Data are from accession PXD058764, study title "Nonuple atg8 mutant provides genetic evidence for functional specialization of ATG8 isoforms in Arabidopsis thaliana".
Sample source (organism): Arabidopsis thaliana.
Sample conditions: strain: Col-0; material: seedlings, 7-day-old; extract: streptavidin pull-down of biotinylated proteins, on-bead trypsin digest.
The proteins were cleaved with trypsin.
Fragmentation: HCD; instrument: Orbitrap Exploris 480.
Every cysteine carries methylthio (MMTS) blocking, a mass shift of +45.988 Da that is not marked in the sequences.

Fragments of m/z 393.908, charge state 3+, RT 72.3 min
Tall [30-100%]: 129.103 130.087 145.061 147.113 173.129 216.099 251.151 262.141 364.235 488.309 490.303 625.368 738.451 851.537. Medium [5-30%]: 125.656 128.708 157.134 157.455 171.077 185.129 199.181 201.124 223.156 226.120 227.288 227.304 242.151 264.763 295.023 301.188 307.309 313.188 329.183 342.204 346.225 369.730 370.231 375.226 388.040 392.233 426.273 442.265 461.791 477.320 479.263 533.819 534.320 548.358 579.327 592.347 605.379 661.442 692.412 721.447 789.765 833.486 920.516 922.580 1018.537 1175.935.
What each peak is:
y1-H2O+ 129.10
y1-NH3+ 130.09
internal SG 145.06
y1+ 147.11
internal AI-CO 157.13
a2+ 173.13
internal AI 185.13
b2+ 201.12
internal SGA 216.10
internal LH-CO 223.16
internal GAI 242.15
internal LH 251.15
y2+ 262.14
a4+ 301.19
y5++ 313.19
b4+ 329.18
internal LID 342.20
internal ILH 364.24
y6++ 369.73
y3+ 375.23
y7++ 426.27
b5+ 442.27
y8++ 461.79
internal ILHL 477.32
internal HLID 479.26
y4+ 488.31
y9++ 490.30
y10++ 533.82
y10++ M+1 534.32
y5+ 625.37
b7+ 692.41
y6+ 738.45
y7+ 851.54
y8+ 922.58
Peptide call: ISGAILHLIDK
Confidence: almost certain
PTMs: none | Bond coverage: 10 of 10 | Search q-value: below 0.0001 | Observed mass: 1178.702 Da | Order not shown by the fragments: none